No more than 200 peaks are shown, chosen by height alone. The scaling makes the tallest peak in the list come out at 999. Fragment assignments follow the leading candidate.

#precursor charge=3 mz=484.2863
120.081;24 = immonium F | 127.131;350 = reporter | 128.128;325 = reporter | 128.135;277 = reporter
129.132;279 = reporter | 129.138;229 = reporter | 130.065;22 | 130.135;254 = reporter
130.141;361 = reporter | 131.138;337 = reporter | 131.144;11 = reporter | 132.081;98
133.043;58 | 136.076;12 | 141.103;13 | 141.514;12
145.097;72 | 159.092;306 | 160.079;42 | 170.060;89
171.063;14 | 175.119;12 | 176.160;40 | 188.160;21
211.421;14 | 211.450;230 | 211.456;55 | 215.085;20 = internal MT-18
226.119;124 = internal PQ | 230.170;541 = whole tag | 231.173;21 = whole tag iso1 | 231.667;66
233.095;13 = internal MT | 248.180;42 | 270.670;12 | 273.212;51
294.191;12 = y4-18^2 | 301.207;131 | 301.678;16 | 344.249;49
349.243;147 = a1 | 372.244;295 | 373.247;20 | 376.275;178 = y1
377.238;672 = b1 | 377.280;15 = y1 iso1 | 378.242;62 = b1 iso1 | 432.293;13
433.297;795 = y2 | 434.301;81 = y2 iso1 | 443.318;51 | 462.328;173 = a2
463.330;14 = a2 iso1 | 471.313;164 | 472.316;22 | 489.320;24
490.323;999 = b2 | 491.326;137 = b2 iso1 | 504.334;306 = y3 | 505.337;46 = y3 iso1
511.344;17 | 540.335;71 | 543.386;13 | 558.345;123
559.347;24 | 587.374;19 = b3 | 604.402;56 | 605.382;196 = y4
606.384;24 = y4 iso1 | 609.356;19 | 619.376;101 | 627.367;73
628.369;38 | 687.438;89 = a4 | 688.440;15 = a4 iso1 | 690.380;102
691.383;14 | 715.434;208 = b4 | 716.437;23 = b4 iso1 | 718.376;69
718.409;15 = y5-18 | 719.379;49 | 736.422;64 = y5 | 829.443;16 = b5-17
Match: [+229.1629]-FIPQMTAGK[+229.1629] - 99%
Molecular formula: C61[13C]8H113N13[15N]2O16S
Calculated mass: 1449.8420 Da
Intensity explained: 72%
Backbone bonds with an ion: 8 of 8
Order taken from the database: none
Likely interfering peptide: [+229.1629]-AAVSC[+57.0215]LWGK[+229.1629] [z=3] - 372.244: b2; 471.313: b3; 558.345: b4; 619.376: y3; 718.376: b5

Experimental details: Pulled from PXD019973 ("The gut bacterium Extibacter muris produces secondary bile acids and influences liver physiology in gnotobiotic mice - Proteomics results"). Organism(s): Mus musculus. Sample details: material: liver. Digested with trypsin. Which instrument? Q Exactive HF.